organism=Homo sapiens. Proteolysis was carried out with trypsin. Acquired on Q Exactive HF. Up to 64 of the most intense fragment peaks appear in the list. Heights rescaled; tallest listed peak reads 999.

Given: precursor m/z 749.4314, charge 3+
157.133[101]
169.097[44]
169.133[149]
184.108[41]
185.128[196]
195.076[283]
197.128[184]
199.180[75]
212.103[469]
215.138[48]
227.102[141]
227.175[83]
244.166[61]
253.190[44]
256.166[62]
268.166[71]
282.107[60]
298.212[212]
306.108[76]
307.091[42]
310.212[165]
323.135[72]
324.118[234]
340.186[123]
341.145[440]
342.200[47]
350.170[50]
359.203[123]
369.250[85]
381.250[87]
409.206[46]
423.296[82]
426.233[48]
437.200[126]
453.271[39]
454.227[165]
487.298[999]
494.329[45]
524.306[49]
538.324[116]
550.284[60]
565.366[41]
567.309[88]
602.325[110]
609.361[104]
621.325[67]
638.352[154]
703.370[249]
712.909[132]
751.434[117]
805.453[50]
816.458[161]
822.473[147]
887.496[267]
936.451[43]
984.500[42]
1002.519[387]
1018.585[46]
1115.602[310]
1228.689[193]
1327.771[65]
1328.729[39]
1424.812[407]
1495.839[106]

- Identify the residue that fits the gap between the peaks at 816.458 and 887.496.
  Measured gap 71.038 versus residue mass 71.037: a match to alanine (A).

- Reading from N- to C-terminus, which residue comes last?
  The residue is lysine (K).

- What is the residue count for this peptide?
  The peptide is 21 residues long.

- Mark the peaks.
  y4 487.298; y5 602.325; y6 703.370; y7 816.458; y8 887.496; y9 1002.519; y10 1115.602; y11 1228.689; y12 1327.771; y13 1424.812; y13++ 712.909; y14 1495.839; b2 212.103; b3 341.145; b4 454.227; b5 567.309; b6 638.352; b7 751.434; b8 822.473; b10 1018.585; y9-H2O 984.500; b2-NH3 195.076; b3-H2O 323.135; b3-NH3 324.118; b4-NH3 437.200; b5-NH3 550.284; b6-NH3 621.325; b8-NH3 805.453; a2 184.108; a4 426.233; int LA-CO 157.133; int AP 169.097; int PV-CO 169.133; int LA 185.128; int PV 197.128; int IL-CO 199.180; int LT 215.138; int PE 227.102; int IL 227.175; int AIA 256.166; int APV 268.166; int ILA 298.212; int PVL 310.212; int PEI 340.186; int LLD 342.200; int LAIA 369.250; int IAPV 381.250; int PVLL 423.296; int PEIL 453.271; int PEILA 524.306; int PVLLD 538.324; int PVLLDA 609.361

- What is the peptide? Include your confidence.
  - NPEILAIAPVLLDALTDPSRK, very strong, 99%

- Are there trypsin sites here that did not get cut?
  1 missed: after R20.